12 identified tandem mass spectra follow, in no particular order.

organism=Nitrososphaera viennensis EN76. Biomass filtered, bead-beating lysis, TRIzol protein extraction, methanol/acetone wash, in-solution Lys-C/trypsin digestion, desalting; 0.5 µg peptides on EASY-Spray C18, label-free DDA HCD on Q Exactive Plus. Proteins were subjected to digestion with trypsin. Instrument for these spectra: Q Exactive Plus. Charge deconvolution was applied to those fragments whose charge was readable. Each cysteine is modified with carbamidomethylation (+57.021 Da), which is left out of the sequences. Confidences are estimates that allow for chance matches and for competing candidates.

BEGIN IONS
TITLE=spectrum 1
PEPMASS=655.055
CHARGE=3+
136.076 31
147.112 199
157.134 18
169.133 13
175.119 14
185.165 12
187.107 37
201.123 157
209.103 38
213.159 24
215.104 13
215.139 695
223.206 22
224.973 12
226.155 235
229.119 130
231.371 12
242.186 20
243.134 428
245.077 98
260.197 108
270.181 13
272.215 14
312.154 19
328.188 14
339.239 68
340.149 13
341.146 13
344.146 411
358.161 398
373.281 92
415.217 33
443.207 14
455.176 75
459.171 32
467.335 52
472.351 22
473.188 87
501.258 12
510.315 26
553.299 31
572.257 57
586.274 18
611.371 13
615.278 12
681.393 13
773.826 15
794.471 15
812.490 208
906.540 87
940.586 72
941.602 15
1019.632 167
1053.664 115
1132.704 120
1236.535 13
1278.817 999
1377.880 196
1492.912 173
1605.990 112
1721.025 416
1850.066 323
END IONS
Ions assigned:
147.112 y1
260.197 y2
373.281 y3
472.351 y4
812.490 y7
940.586 y8
1053.664 y9
1278.817 y11
1377.880 y12
1492.912 y13
1605.990 y14
1721.025 y15
1850.066 y16
243.134 b2
358.161 b3
586.274 b5
242.186 y2-H2O
794.471 y7-H2O
340.149 b3-H2O
215.139 a2
185.165 VL-CO internal
187.107 DV-CO internal
201.123 DI-CO internal
213.159 VL internal
215.104 DV internal
226.155 PK internal
229.119 DI internal
245.077 ED internal
312.154 DVP internal
328.188 IDV internal
339.239 PKI internal
341.146 PNE internal
344.146 DID internal
467.335 PKIK internal
473.188 EDID internal
553.299 PNEVL internal
Rank 1: IEDIDVPKIKPNEVLIK
Confidence: 99%

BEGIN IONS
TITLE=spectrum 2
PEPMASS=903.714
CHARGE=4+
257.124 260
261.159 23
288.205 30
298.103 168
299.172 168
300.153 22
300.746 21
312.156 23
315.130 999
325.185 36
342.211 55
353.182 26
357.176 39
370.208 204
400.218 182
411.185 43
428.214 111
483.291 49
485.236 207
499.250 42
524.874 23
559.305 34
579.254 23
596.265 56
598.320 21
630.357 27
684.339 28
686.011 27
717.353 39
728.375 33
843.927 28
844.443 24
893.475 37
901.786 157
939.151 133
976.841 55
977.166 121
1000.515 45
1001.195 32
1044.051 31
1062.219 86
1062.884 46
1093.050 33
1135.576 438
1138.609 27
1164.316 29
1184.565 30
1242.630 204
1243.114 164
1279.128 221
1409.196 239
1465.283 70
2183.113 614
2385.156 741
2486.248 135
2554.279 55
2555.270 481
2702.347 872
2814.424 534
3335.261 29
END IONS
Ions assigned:
717.353 y6
843.927 y14 2+
893.475 y15 2+
2183.113 y18
728.375 y18 3+
1135.576 y19 2+
2385.156 y20
1242.630 y21 2+
2555.270 y22
2702.347 y23
939.151 y24 3+
976.841 y25 3+
1000.515 y26 3+
1062.219 y28 3+
315.130 b3
428.214 b4
499.250 b5
684.339 b7
1184.565 y20-NH3 2+
298.103 b3-NH3
411.185 b4-NH3
596.265 b6-NH3
400.218 a4
257.124 ANA internal
261.159 LF internal
299.172 IAN internal
357.176 QDI internal
370.208 IANA internal
Rank 1: AQDIANAILFAVDSPHYVNVNEIMLRPTSQER
Confidence: 90%

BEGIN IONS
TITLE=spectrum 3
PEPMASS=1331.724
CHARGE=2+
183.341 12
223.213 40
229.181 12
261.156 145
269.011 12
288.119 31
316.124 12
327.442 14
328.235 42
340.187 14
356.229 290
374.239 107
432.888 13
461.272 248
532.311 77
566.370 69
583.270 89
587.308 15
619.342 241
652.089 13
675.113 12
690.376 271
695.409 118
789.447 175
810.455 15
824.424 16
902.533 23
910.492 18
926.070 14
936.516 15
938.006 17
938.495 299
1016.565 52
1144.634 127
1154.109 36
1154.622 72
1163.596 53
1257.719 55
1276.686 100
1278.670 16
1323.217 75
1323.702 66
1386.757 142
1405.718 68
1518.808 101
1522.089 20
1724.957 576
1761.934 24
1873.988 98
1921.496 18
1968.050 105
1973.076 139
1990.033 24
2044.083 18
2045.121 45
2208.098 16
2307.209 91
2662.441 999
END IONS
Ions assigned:
261.156 y3
374.239 y4
461.272 y5
532.311 y6
619.342 y7
690.376 y8
789.447 y9
902.533 y10
1016.565 y11
1144.634 y12
1257.719 y13
1386.757 y14
1724.957 y17
1968.050 y19
2307.209 y22
1154.109 y22 2+
356.229 b4
566.370 b6
695.409 b7
938.495 b9
1163.596 b11
1276.686 b12
1405.718 b13
1518.808 b14
1873.988 b17
1973.076 b18
2044.083 b19
328.235 a4
1323.217 p-NH3 2+
2662.441 p
340.187 PLE internal
583.270 PLENE internal
Rank 1: KGGIPLENEPQIEIQNIVASASLGGK
Confidence: 99%

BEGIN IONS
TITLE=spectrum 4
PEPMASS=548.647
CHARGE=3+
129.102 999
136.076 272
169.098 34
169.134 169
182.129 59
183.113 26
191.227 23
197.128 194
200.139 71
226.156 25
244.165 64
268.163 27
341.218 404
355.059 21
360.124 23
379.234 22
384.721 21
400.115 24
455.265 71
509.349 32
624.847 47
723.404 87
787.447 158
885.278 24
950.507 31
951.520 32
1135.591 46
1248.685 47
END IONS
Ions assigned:
244.165 y2
341.218 y3
455.265 y4
787.447 y7
950.507 y8
1135.591 y10
1248.685 y11
624.847 y11 2+
200.139 b2
509.349 b5
129.102 y1-H2O
226.156 y2-H2O
182.129 b2-H2O
183.113 b2-NH3
379.234 b4-NH3
169.098 AP internal
169.134 PV-CO internal
197.128 PV internal
136.076 Imm-Y
Rank 1: KAPVINAYGFKNPPK
Confidence: 99%

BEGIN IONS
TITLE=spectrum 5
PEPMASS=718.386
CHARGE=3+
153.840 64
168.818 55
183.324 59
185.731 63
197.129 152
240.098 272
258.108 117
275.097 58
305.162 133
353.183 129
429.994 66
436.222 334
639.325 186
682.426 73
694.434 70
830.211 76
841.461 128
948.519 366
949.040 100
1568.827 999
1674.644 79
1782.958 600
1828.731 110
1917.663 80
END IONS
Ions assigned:
639.325 y5
1568.827 y13
841.461 y14 2+
1782.958 y15
948.519 y16 2+
258.108 b2
305.162 y2-NH3
240.098 b2-H2O
353.183 b3-H2O
Rank 1: EQLTLGLDRVFEIGPYFR
Confidence: 90%

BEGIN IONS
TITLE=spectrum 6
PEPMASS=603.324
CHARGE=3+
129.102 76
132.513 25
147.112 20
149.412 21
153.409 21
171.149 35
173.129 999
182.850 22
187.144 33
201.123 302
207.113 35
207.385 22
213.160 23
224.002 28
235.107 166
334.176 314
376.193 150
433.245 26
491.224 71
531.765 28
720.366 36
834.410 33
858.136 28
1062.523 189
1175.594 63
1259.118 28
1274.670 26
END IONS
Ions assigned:
376.193 y4
491.224 y5
720.366 y7
834.410 y8
1062.523 y10
531.765 y10 2+
1175.594 y11
1274.670 y12
201.123 b2
173.129 a2
207.113 SF-CO internal
213.160 VI internal
235.107 SF internal
334.176 VSF internal
433.245 VSFV internal
Rank 1: TVSFVVIEVNTKDGGRS
Confidence: 99%

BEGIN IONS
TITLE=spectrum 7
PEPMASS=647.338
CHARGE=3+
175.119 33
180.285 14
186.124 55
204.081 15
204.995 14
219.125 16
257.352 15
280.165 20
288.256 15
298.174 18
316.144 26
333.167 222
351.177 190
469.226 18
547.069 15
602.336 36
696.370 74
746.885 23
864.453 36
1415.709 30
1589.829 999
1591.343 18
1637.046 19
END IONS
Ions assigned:
175.119 y1
602.336 y5
469.226 y8 2+
696.370 y12 2+
746.885 y13 2+
1589.829 y14
351.177 b3
333.167 b3-H2O
186.124 a2
280.165 PTV-H2O internal
298.174 PTV internal
Rank 1: NVHPTVIIEGYDRAAER
Confidence: 90%

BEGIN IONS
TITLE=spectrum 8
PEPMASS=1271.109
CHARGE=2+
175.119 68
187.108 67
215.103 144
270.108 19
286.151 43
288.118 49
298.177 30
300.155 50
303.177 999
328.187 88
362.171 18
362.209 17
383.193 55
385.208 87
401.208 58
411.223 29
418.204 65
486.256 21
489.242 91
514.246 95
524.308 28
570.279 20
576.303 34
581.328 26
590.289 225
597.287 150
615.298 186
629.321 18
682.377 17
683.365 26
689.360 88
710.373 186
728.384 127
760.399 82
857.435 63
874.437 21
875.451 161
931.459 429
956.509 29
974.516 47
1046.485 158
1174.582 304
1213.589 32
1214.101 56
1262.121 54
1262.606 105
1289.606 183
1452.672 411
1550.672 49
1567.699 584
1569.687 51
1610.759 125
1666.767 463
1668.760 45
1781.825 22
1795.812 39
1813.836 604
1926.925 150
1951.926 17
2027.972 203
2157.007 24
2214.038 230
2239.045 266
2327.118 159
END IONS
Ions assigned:
175.119 y1
303.177 y2
418.204 y3
489.242 y4
590.289 y5
689.360 y6
760.399 y7
874.437 y8
931.459 y9
1046.485 y10
1174.582 y11
1289.606 y12
1452.672 y13
1567.699 y14
1666.767 y15
1813.836 y16
1926.925 y17
2027.972 y18
2157.007 y19
2214.038 y20
2327.118 y21
1213.589 y22 2+
215.103 b2
328.187 b3
385.208 b4
514.246 b5
615.298 b6
728.384 b7
875.451 b8
974.516 b9
1610.759 b14
1781.825 b16
1951.926 b18
2239.045 b21
286.151 y2-NH3
1550.672 y14-NH3
1795.812 y16-H2O
597.287 b6-H2O
710.373 b7-H2O
857.435 b8-H2O
956.509 b9-H2O
187.108 a2
486.256 a5
1262.606 p-NH3 2+
270.108 GET-H2O internal
288.118 GET internal
300.155 LGE internal
362.171 FVD internal
362.209 TLF internal
1214.101 y22 2+ isotope
Rank 1: DVLGETLFVDYDKDGNAVTADQR
Confidence: 99%

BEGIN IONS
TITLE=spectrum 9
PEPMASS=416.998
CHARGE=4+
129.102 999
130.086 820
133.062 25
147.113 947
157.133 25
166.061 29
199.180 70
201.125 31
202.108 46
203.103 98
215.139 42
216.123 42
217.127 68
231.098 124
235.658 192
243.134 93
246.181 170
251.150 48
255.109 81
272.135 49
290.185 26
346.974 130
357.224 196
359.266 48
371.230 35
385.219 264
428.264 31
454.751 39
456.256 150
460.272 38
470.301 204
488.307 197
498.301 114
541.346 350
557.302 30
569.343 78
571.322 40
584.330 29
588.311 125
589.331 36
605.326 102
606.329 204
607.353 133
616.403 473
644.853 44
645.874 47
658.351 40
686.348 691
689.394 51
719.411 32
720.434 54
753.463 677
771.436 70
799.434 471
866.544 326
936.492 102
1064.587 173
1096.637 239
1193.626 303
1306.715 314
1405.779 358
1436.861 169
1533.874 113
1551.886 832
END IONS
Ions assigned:
147.113 y1
246.181 y2
359.266 y3
488.307 y4
616.403 y5
753.463 y6
866.544 y7
1096.637 y9
1436.861 y12
1551.886 y13
385.219 b3
498.301 b4
569.343 b5
799.434 b7
589.331 b10 2+
1306.715 b11
129.102 y1-H2O
130.086 y1-NH3
470.301 y4-H2O
1533.874 y13-H2O
644.853 b11-H2O 2+
201.125 a2
357.224 a3
541.346 a5
771.436 a7
203.103 TE-CO internal
215.139 EI-CO internal
231.098 TE internal
243.134 EI internal
251.150 IH internal
272.135 DR internal
371.230 KEL internal
456.256 DRLA internal
Rank 1: LDRLATEIHKELVK
Confidence: 99%

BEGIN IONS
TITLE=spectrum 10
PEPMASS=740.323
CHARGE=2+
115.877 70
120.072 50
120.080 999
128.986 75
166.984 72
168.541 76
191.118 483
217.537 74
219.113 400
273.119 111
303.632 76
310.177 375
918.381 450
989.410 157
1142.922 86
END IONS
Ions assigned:
310.177 y2
918.381 y7
989.410 y8
219.113 b2
191.118 a2
273.119 SGQ internal
120.080 Imm-F
Rank 1: FASGQASQDYDYK
Confidence: 90%

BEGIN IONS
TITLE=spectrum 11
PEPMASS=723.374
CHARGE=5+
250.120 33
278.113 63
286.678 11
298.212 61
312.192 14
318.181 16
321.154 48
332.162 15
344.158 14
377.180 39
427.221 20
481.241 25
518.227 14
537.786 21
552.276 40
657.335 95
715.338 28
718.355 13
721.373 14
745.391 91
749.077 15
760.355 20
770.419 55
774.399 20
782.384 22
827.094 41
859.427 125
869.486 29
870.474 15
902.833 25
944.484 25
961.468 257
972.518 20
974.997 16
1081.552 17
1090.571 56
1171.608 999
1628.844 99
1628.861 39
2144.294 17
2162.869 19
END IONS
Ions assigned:
745.391 y7
961.468 y9
481.241 y9 2+
537.786 y10 2+
1171.608 y11
774.399 y14 2+
944.484 y18 2+
657.335 b5
770.419 b6
869.486 b7
1628.844 b14
1090.571 b20 2+
974.997 b18-H2O 2+
1081.552 b20-H2O 2+
250.120 NY-CO internal
278.113 NY internal
312.192 PIT internal
377.180 VNY internal
427.221 PITD internal
518.227 PSGFE internal
552.276 PPGSVN internal
Rank 1: DKQWVIVNKPSGFEPPGSVNYVPITDGEQAKGR
Confidence: 90%

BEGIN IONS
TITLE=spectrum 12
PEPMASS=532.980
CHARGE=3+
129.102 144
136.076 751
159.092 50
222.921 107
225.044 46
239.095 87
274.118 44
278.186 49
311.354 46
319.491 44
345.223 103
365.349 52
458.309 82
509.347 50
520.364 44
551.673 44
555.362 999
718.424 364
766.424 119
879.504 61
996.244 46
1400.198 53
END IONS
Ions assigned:
345.223 y3
458.309 y4
555.362 y5
278.186 y5 2+
718.424 y6
766.424 b7
879.504 b8
136.076 Imm-Y
159.092 Imm-W
Rank 1: WKPSPGLIYPLLGR
Confidence: 90%